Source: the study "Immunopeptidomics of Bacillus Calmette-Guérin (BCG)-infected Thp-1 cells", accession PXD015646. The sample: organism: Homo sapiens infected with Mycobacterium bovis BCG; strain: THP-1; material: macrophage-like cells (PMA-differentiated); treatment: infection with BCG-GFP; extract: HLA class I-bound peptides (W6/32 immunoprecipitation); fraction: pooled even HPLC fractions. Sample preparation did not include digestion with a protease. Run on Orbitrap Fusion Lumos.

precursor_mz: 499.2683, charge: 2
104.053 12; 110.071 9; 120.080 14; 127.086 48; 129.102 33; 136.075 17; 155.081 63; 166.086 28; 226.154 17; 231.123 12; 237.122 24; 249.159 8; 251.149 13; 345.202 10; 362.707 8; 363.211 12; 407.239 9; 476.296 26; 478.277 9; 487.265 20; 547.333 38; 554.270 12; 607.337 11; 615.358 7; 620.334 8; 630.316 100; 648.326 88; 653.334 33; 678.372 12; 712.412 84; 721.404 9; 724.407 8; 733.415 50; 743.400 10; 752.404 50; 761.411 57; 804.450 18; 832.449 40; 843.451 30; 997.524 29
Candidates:
#1 GPMPKHIAF 99%
Chemical formula: C47H72N12O10S | Theoretical neutral mass: 996.5215 Da | Precursor error: +0.5 ppm | Backbone bonds with an ion: 7 of 8 | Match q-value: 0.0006 | Source protein: Dehydrodolichyl diphosphate synthase complex subunit DHDDS (DHDDS, Q86SQ9) | Residues: 23-31
Peaks accounted for: 104.053 -> immonium M, 110.071 -> immonium H, 120.080 -> immonium F, 127.086 -> a(2), 155.081 -> b(2), 166.086 -> y(1), 226.154 -> internal PK, 237.122 -> y(2), 251.149 -> internal HI, 363.211 -> internal PKH, 476.296 -> internal PKHI, 487.265 -> y(4), 547.333 -> internal PKHIA, 615.358 -> y(5), 620.334 -> a(6), 630.316 -> b(6)-18, 648.326 -> b(6), 712.412 -> y(6), 733.415 -> a(7), 743.400 -> b(7)-18, 761.411 -> b(7), 804.450 -> a(8), 832.449 -> b(8), 843.451 -> y(7), 997.524 -> precursor